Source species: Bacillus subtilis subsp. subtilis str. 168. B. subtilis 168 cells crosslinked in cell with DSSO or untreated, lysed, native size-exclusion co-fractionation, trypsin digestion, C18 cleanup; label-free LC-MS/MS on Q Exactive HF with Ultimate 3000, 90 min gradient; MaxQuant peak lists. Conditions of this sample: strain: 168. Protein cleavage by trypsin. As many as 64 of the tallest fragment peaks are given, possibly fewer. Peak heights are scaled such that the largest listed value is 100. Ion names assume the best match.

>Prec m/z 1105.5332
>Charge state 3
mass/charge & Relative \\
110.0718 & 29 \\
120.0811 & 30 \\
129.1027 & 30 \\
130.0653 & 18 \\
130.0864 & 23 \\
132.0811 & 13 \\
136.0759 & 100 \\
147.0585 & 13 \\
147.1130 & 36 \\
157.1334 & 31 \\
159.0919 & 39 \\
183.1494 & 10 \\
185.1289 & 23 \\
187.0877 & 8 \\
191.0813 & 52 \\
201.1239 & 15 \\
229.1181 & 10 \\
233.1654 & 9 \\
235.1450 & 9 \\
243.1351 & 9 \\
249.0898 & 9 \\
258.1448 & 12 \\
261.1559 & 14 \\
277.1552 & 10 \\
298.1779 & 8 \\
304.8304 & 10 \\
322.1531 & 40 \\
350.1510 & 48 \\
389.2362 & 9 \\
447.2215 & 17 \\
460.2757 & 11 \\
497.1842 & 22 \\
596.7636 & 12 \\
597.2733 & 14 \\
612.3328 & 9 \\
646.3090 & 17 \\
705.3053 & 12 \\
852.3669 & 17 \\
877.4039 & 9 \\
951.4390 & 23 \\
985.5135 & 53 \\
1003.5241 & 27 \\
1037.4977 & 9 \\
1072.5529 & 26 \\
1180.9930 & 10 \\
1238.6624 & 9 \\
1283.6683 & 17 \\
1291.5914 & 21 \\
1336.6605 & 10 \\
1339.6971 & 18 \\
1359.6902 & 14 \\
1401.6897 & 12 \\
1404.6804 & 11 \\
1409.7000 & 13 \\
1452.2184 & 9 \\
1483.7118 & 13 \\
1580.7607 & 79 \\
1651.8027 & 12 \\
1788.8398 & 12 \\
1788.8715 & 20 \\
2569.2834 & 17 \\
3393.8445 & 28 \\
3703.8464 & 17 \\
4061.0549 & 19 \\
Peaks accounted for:
147.1130,y1
261.1559,y2
447.2215,y4
705.3053,y6
852.3669,y7
951.4390,y8
1336.6605,y13
1483.7118,y14
1580.7607,y15
1651.8027,y16
1788.8398,y17
1409.7000,y26 2+
350.1510,b2
497.1842,b3
129.1027,y1-H2O
130.0864,y1-NH3
187.0877,y3-NH3 2+
322.1531,a2
243.1351,internal-EI
249.0898,internal-M(+15.99)T
110.0718,Imm-H
120.0811,Imm-F
136.0759,Imm-Y
159.0919,Imm-W
Ranking: {"YWM(+15.99)TFNEINVVLHAPFTGGGLVFEEGENK": "90%"}
Calculated monoisotopic mass: 3313.5754 Da; Backbone bonds with an ion: 13 of 28; From protein: Aryl-phospho-beta-D-glucosidase BglH (bglH, P40740); Position in protein: 169-197; Protein's organism: Bacillus subtilis; Neutral mass: 3313.578 Da